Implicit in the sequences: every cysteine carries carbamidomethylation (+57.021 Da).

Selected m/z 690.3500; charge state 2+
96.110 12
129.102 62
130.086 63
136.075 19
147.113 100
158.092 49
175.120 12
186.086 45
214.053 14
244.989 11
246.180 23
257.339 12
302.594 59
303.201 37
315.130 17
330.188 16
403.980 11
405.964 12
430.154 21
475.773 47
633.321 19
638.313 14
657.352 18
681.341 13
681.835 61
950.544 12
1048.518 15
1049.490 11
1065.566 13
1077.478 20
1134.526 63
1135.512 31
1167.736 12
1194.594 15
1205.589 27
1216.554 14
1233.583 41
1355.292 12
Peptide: NAEDLRNTYGVK
Probability: 99%
Mods: none
Chemical formula: C58H94N18O21
Theoretical neutral mass: 1378.6841 Da
Bonds covered: 7 of 11
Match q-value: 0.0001
Protein: L-xylulose reductase (ASPBRDRAFT_46084, A0A1L9UB81)
Protein's organism: Aspergillus brasiliensis
Observed mass: 1378.685 Da
Residues whose order the peaks leave open: L5-Y9
Ion assignments:
  147.113 y1
  246.180 y2
  303.201 y3
  950.544 y8
  475.773 y8^2
  1065.566 y9
  1194.594 y10
  633.321 y11^2
  186.086 b2
  315.130 b3
  430.154 b4
  1134.526 b10
  1233.583 b11
  129.102 y1-H2O
  130.086 y1-NH3
  1216.554 b11-NH3
  158.092 a2
  1205.589 a11
  681.341 p-H2O^2
  681.835 p-NH3^2
  136.075 imm(Y)

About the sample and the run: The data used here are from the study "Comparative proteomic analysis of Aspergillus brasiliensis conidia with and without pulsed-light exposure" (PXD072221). The sample was taken from Aspergillus brasiliensis CBS 101740. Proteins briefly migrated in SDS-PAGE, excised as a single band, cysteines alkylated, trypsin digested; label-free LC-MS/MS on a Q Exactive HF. Sample details: strain: CBS 101740; material: conidia; treatment: untreated control; dose: 0 J/cm2. The proteins underwent trypsin digestion. The instrument in this experiment was Q Exactive HF.